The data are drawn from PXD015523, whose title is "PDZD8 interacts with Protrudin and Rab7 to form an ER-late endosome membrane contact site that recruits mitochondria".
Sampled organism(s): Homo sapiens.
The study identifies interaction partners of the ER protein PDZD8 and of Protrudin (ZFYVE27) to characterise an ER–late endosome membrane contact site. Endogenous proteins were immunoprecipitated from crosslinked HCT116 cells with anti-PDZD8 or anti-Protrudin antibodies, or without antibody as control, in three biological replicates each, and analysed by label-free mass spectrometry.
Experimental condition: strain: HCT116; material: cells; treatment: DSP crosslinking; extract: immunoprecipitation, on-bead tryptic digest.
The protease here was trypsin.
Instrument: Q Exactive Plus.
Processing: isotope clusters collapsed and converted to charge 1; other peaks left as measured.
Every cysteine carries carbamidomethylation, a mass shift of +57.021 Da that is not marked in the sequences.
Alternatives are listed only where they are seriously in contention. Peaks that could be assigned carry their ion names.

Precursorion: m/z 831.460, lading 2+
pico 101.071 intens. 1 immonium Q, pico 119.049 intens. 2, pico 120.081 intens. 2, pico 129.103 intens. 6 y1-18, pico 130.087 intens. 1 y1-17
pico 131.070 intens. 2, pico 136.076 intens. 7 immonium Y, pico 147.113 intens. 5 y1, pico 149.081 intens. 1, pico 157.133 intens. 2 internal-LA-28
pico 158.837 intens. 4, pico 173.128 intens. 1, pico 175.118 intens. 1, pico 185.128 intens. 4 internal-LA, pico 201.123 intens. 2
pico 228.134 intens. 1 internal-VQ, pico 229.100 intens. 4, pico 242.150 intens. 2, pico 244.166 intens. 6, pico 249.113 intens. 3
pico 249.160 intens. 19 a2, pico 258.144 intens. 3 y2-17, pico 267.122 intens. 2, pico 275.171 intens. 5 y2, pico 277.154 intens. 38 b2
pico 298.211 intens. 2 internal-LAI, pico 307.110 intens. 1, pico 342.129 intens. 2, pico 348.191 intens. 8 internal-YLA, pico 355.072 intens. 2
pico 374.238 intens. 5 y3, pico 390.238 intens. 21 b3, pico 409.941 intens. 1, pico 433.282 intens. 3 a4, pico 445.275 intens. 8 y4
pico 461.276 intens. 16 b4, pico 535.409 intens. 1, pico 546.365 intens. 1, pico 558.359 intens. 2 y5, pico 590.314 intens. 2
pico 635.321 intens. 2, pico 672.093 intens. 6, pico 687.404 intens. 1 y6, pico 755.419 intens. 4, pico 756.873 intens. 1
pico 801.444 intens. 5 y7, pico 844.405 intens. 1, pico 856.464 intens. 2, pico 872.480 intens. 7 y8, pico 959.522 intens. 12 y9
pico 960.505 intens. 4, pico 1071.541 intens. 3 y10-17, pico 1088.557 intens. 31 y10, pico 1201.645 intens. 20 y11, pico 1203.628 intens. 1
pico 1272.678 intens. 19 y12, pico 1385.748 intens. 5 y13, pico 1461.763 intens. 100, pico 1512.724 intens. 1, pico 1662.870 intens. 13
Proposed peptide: IYLAIESANELAVQK (prob. 0.99)
Mods: none | Elemental formula: C75H124N18O24 | Intensity explained: 60% | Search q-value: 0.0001 | From protein: Probable ATP-dependent RNA helicase DDX46 (DDX46, Q7L014) | Observed mass: 1660.905 Da